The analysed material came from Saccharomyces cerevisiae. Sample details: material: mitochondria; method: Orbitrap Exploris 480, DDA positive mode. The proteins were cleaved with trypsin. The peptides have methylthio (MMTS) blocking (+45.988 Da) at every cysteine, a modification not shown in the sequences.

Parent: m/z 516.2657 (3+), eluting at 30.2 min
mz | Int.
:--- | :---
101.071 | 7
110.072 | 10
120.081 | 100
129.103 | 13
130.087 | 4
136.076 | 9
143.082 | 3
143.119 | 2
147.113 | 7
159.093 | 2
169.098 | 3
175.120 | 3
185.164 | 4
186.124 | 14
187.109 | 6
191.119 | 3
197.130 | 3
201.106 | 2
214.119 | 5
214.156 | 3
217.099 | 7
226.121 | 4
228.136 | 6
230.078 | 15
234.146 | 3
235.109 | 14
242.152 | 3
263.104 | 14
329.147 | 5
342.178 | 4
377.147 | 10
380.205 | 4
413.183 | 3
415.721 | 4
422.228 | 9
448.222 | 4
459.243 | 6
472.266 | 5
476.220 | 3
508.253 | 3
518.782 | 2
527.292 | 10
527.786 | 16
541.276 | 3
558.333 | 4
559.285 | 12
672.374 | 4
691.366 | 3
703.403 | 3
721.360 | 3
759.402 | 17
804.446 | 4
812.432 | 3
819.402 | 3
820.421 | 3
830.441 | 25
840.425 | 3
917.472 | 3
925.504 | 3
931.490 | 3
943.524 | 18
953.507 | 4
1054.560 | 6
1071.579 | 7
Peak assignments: y_1 +K at 147.113, y_2 +S at 234.146, y_4 +ST at 422.228, y_5 +H at 559.285, y_6 +L at 672.374, y_7 +S at 759.402, y_7(2+) at 380.205, y_8 +A at 830.441, y_8(2+) at 415.721, y_9 +L at 943.524, y_9(2+) at 472.266, y_10 +Q at 1071.579, b_2 +FD at 263.104, b_3 +N at 377.147, b_4 +V at 476.220, y_1-H2O at 129.103, y_1-NH3 at 130.087, y_3-H2O(2+) at 159.093, y_5-H2O at 541.276, y_8-H2O at 812.432, y_9-H2O at 925.504, y_10-NH3 at 1054.560, y_10-H2O(2+) at 527.292, y_10-NH3(2+) at 527.786, y_13-H2O(2+) at 691.366, a_2 at 235.109, a_4 at 448.222, int(NV-CO) at 186.124, int(NV) at 214.119, int(QL-CO) at 214.156, int(VQ) at 228.136, int(DN) at 230.078, int(QL) at 242.152, int(DNV) at 329.147, int(NVQ) at 342.178, Imm-Q at 101.071, Imm-H at 110.072, Imm-F at 120.081
Best hit: FDNVQLASLHSTSK, 0.99
Mods: none
Elemental formula: C67H107N19O23
Theoretical neutral mass: 1545.7787 Da
Matched intensity: 80%
Cleavages seen: 11 of 13
Protein: Alanine aminotransferase, mitochondrial (ALT1, P52893)
Taxon: Saccharomyces cerevisiae
Residues the ladder does not order: F1-D2, S11-T12